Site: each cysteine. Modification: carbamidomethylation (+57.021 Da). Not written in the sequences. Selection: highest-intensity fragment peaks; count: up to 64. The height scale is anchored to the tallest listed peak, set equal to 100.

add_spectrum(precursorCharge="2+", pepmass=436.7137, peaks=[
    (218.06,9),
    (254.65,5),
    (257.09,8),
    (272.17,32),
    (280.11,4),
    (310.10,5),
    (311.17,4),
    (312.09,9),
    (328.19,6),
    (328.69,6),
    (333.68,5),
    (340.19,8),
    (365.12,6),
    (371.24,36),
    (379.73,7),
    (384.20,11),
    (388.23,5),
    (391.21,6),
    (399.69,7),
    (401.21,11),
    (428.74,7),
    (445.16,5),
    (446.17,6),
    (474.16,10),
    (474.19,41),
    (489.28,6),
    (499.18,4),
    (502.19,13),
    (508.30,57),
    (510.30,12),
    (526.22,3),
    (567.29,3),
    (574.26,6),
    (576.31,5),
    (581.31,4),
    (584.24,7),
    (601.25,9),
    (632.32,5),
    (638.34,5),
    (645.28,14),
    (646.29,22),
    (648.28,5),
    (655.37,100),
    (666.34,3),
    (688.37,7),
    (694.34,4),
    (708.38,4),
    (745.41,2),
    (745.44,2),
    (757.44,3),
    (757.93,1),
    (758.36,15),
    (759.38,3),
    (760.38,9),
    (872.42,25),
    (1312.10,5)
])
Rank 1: GCFHVPR [good]
Mods: only the fixed ones
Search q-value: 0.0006
From protein: N-acylglucosamine 2-epimerase (RENBP, P51606)
Location: 389-395
Neutral mass: 871.413 Da
Order not shown by the fragments: G1-C2, P6-R7
Interpreted peaks: b2 (218.06); y4++ (254.65); y2 (272.17); y5++ (328.19); b3 (365.12); y3 (371.24); y6-NH3++ (399.69); internal-CFH (445.16); a4 (474.19); b4 (502.19); y4 (508.30); b5 (601.25); y5-NH3 (638.34); y5 (655.37); prec (872.42)

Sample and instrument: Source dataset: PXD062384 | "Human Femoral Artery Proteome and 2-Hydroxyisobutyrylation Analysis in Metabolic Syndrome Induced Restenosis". In terms of species, the sample is from Homo sapiens. Protease for the digest: trypsin. Spectrometer: timsTOF Pro. Note that fragments of known charge are reported as if singly charged.